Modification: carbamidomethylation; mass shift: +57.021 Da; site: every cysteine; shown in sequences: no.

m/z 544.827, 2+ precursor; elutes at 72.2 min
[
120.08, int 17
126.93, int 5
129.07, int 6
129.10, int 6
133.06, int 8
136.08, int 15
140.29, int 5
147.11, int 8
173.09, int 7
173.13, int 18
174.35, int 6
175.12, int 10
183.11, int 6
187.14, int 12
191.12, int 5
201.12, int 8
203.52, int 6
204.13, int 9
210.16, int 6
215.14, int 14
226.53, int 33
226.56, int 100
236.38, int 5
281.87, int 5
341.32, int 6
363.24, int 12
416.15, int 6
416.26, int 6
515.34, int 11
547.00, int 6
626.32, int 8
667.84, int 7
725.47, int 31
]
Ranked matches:
- YSIPIVALGR (high)
Modifications: none; Molecular formula: C51H85N13O13; Share of listed intensity explained: 21%; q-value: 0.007; Precursor neutral mass: 1087.639 Da
Marked peaks:
| m/z | ion |
|---|---|
| 725.47 | y7 |
| 136.08 | Imm-Y |
| 363.24 | y7 2+ |
| 515.34 | y5 |
| 175.12 | y1 |
| 416.26 | y4 |

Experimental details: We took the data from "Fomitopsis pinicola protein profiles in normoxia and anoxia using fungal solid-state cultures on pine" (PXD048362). The sample was obtained from Fomitopsis pinicola. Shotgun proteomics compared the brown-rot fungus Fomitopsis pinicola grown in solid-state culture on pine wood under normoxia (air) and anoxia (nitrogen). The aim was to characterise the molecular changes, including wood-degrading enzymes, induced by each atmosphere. The digest was prepared with trypsin. For these measurements the instrument was Orbitrap Exploris 480.